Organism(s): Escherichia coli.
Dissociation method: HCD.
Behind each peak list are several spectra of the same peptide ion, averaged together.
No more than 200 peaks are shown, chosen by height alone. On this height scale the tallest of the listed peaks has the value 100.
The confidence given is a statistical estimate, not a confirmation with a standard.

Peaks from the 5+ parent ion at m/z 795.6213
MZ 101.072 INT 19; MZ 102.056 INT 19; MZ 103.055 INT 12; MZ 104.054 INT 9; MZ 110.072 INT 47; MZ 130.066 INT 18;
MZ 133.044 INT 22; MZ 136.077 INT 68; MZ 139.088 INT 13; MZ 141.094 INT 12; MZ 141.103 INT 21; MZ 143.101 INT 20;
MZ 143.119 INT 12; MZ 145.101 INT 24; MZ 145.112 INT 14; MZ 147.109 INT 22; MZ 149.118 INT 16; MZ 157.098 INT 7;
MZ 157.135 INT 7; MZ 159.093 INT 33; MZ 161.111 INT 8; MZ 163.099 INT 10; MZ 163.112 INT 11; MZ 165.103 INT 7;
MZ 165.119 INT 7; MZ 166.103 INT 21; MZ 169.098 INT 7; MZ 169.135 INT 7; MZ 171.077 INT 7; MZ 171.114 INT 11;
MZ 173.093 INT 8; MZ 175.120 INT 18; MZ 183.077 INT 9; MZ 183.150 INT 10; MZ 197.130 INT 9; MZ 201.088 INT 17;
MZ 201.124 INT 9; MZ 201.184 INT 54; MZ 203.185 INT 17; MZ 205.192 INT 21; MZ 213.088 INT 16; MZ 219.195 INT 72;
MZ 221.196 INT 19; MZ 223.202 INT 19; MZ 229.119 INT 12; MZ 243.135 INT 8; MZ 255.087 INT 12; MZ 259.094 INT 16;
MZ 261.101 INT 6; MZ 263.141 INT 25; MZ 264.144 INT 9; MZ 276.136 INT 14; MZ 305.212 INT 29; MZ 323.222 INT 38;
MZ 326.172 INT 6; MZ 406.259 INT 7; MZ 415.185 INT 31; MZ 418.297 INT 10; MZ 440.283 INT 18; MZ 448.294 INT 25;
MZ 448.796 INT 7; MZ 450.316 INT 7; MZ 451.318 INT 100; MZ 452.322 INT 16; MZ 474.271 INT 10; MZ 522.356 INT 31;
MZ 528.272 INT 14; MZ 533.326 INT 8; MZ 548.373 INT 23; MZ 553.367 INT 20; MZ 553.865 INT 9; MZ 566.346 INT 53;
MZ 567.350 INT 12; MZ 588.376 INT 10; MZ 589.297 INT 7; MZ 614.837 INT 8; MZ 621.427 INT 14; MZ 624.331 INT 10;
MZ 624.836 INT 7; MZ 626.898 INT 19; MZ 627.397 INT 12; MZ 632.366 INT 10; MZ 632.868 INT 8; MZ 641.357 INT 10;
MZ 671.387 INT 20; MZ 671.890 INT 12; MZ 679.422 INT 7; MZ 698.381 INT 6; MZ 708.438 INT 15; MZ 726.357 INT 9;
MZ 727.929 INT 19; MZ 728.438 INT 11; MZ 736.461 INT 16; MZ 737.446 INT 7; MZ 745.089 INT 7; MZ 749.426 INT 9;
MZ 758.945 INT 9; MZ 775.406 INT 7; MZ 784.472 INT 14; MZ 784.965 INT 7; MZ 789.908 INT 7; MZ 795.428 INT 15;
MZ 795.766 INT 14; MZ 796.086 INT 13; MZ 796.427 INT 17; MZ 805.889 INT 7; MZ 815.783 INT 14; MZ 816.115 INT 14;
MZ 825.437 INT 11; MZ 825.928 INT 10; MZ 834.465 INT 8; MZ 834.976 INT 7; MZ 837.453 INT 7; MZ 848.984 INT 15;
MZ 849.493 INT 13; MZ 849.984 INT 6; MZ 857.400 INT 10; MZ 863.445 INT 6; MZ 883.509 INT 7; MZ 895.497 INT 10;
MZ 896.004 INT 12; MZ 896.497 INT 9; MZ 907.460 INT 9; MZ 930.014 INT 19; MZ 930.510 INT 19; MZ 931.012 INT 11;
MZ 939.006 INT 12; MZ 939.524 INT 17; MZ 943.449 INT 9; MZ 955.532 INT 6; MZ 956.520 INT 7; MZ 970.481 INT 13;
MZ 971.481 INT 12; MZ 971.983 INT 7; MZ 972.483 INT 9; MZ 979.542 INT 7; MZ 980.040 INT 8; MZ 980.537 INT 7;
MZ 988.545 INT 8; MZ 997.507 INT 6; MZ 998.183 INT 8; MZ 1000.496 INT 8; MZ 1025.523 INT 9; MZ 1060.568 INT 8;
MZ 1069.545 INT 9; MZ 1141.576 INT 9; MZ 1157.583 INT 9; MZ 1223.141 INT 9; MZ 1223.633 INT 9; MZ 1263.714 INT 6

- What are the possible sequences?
  [iTRAQ8plex]-TGK[iTRAQ8plex]PIFYTSADSVFQIAC[Carbamidomethyl]HEETFGLDK[iTRAQ8plex], probability 0.99

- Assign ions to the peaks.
  101.072 Imm-Q, 102.056 Imm-E, 110.072 Imm-H, 133.044 Imm-C(cam), 136.077 Imm-Y, 305.212 tag ion, 406.259 b1, 448.294 b3^2+, 448.796 b3^2+ isotope, 451.318 y1, 452.322 y1 isotope, 553.367 b5^2+, 553.865 b5^2+ isotope, 566.346 y2, 567.350 y2 isotope, 626.898 b6^2+, 627.397 b6^2+ isotope, 679.422 y3, 708.438 b7^2+, 736.461 y4, 758.945 b8^2+, 805.889 y11^2+, 883.509 y5, 895.497 b11^2+, 896.004 b11^2+ isotope, 896.497 b11^2+ 2nd isotope, 930.014 b12-H2O^2+, 930.510 b12-H2O^2+ isotope, 931.012 b12-H2O^2+ 2nd isotope, 939.006 b12^2+, 979.542 b13-H2O^2+, 980.040 b13-H2O^2+ isotope, 980.537 b13-H2O^2+ 2nd isotope, 988.545 b13^2+, 997.507 b21^3+, 1141.576 y17-H2O^2+